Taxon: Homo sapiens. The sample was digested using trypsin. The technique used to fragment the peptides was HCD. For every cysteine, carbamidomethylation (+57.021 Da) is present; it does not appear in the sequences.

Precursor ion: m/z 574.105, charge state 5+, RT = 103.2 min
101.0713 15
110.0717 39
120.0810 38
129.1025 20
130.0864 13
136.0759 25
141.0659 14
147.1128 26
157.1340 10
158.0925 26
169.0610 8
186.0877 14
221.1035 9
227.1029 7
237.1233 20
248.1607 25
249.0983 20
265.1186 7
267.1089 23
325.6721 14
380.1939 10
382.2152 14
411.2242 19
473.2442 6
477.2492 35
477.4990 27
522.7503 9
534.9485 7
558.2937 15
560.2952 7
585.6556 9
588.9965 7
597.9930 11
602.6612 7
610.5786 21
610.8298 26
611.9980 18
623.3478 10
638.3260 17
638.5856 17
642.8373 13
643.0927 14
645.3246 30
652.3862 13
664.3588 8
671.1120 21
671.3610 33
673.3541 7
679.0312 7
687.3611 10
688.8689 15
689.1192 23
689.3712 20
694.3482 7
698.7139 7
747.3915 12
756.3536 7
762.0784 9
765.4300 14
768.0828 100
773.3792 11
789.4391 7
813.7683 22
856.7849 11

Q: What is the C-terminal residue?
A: K (lysine).

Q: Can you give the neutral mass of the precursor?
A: A neutral mass of 2865.489 Da follows from (m/z − 1.00728) × 5.

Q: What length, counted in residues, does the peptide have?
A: 24 amino acid residues.

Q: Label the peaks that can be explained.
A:
- 147.1128: y(1)
- 248.1607: y(2)
- 411.2242: y(3)
- 558.2937: y(4)
- 645.3246: y(5)
- 773.3792: y(6)
- 747.3915: y(12)^2
- 768.0828: y(19)^3
- 813.7683: y(20)^3
- 856.7849: y(21)^3
- 186.0877: b(2)
- 585.6556: b(15)^3
- 623.3478: b(16)^3
- 698.7139: b(18)^3
- 129.1025: y(1)-H2O
- 130.0864: y(1)-NH3
- 756.3536: y(6)-NH3
- 169.0610: b(2)-NH3
- 158.0925: a(2)
- 227.1029: internal PE
- 237.1233: internal YT-CO
- 249.0983: internal EH-H2O
- 265.1186: internal YT
- 267.1089: internal EH
- 380.1939: internal IEH
- 477.2492: internal IEHP
- 101.0713: immonium Q
- 110.0717: immonium H
- 120.0810: immonium F
- 136.0759: immonium Y

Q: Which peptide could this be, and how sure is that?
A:
* NAIEHPVRTNQIPRQIPEQSFYTK (99%)

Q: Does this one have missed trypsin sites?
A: It contains 2, located after R8 and R14.

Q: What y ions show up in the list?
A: y1, y2, y3, y4, y5, y6, y12, y19, y20 and y21.

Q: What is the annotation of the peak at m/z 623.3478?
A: m/z 623.3478, ion b(16)^3, the first 16 residues (NAIEHPVRTNQIPRQI), charge 3+.

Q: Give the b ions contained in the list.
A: b2, b15, b16 and b18.